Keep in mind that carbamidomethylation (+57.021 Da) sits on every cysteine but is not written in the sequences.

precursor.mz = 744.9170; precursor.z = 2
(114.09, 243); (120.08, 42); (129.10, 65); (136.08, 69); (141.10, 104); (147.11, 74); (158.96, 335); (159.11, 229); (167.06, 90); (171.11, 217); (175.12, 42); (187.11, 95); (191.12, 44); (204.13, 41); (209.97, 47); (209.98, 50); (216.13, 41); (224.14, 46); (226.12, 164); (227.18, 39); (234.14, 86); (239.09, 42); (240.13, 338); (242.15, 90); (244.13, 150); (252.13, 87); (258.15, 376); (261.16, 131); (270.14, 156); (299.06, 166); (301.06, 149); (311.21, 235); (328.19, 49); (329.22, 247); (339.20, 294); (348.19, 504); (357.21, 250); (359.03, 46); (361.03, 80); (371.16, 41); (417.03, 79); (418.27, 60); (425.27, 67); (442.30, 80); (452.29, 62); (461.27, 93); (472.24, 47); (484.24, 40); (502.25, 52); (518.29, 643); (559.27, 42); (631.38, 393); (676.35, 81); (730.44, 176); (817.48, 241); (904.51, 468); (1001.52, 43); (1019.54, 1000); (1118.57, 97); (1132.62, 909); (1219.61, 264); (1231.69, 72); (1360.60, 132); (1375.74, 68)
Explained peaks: y1-18 (129.10), y1 (147.11), b2 (171.11), y2-17 (187.11), y2 (204.13), b3-18 (240.13), y3-17 (244.13), b3 (258.15), y3 (261.16), int VLD (328.19), a4 (329.22), b4-18 (339.20), y4 (348.19), b4 (357.21), b5-18 (452.29), y5 (461.27), y6 (518.29), y7 (631.38), y8 (730.44), y9 (817.48), y10 (904.51), y11-18 (1001.52), y11 (1019.54), y12 (1132.62), y13 (1231.69), y15 (1375.74)
Peptide call: IGSVLDSSVIGISGGK (confidence 99%)
Chemical formula: C64H113N17O23 | Monoisotopic mass: 1487.8195 Da | Share of listed intensity explained: 65% | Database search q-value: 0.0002 | Protein: Small ribosomal subunit protein eS6 (rps6e, A0A060HTL8) | Location: 33-48 | Organism: Nitrososphaera viennensis | Neutral mass: 1487.819 Da | Order not shown by the fragments: none

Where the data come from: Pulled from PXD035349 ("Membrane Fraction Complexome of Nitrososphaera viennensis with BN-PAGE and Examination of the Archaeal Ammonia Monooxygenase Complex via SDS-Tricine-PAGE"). The sample was prepared from Nitrososphaera viennensis EN76. The study characterises the membrane protein complexes of the ammonia-oxidizing archaeon Nitrososphaera viennensis to determine the subunit composition of the ammonia monooxygenase (AMO) complex. Membrane proteins from bioreactor-grown cells were separated by blue native PAGE, and gel bands were analysed by proteomics. The main AMO band was further resolved by SDS-Tricine-PAGE, and an AmoC band was digested with trypsin, chymotrypsin or GluC to distinguish AmoC homologs. Sample details: strain: EN76; material: membrane fraction; medium: freshwater medium with ammonium chloride and pyruvate; setting: continuous bioreactor culture; extract: n-dodecyl-beta-D-maltoside solubilised membrane proteins, gel bands. The protease used was trypsin. Mass spectrometer used: Q Exactive HF. These are deconvoluted peaks, so an ion of higher charge, the precursor included, can appear at its 1+ m/z.